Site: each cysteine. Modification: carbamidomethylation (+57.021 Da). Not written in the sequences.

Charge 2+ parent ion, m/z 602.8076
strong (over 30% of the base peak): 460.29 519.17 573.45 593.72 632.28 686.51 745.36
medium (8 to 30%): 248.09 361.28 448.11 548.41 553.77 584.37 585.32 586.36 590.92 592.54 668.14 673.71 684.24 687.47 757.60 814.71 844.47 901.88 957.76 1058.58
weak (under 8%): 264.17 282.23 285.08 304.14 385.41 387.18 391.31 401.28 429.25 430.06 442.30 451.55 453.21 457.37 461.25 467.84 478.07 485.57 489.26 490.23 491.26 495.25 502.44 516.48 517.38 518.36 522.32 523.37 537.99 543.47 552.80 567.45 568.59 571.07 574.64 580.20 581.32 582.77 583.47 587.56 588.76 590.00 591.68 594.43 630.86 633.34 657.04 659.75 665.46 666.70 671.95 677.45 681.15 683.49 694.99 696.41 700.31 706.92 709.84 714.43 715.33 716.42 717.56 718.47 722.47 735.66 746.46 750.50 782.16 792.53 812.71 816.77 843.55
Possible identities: {"[-17.0265]-CCSGAIIVLTK": "99%"}
Molecular formula: C51H89N13O16S2; Calculated monoisotopic mass: 1203.5992 Da; Share of listed intensity explained: 55%; Protein match: Pyruvate kinase PKM (Pkm, P52480); Position in protein: 423-433; Order taken from the database: C1-C2
Assigned peaks: 248.09 -> y2, 304.14 -> b2, 361.28 -> y3, 430.06 -> b4-H2O, 448.11 -> b4, 460.29 -> y4, 461.25 -> y4 M+1, 519.17 -> b5, 573.45 -> y5, 574.64 -> y5 M+1, 593.72 -> precursor-H2O²⁺, 632.28 -> b6, 633.34 -> b6 M+1, 686.51 -> y6, 687.47 -> y6 M+1, 745.36 -> b7, 746.46 -> b7 M+1, 757.60 -> y7, 814.71 -> y8, 844.47 -> b8, 1058.58 -> b10

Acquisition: Organism: Mus musculus. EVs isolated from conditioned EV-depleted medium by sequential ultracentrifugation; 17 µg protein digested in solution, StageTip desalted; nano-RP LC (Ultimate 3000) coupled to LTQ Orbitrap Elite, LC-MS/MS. Recorded for this sample: strain: 4T1; material: extracellular vesicles; treatment: vehicle (cremophor); time: 72 h; medium: EV-depleted medium with 5% FBS. Instrument = LTQ Orbitrap Elite. Fragment masses are of low resolution, good to about 0.5 m/z.